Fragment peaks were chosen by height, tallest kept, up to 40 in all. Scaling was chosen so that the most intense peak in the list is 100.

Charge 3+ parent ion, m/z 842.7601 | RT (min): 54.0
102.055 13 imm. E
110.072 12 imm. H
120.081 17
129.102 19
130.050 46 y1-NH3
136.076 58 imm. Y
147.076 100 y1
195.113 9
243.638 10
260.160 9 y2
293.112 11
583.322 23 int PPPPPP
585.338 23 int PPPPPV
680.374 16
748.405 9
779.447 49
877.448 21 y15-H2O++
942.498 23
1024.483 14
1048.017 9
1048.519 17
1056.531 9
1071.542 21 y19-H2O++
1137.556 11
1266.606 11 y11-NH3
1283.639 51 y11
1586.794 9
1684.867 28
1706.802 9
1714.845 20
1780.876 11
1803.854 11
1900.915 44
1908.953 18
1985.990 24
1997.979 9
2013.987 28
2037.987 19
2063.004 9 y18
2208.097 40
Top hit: TAPPPPPPPVYEPVNYHVQEGLQ - 0.60; else something else - 0.40

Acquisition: Sample source (organism): Mus musculus. Peptidomics of mouse enteroendocrine cells (FACS-purified NeuroD1/YFP-positive cells), gastrointestinal tissue and primary intestinal culture supernatants to identify novel gut-derived peptides. Designs include regional comparison along the gut, basal versus forskolin/IBMX/glucose-stimulated secretion, and lean versus high fat diet-fed mice. Selected candidate peptides were then tested in vivo for effects on glucose tolerance. No protease was used to prepare these peptides. These spectra were measured on Q Exactive.